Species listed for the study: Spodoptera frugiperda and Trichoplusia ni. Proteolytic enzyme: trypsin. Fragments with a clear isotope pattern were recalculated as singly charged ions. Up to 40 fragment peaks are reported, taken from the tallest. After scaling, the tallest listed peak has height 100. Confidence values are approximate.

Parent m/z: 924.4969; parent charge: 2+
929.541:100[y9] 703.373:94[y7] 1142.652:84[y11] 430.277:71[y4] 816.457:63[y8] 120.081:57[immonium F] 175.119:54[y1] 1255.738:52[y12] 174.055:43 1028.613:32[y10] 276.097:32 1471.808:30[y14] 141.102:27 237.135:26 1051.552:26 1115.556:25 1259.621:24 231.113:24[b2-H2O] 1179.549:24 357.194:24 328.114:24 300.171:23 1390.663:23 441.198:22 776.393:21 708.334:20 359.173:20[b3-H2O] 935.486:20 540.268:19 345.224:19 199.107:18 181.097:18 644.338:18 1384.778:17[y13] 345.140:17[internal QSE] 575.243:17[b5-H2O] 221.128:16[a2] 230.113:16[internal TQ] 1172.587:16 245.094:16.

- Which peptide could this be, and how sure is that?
  FTQSEINVLIGTDALAR
Reliability: 99%

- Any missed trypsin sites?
  No, none.

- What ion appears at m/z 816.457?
  Peak at m/z 816.457, assigned y8: the last 8 residues (IGTDALAR), charge 1+.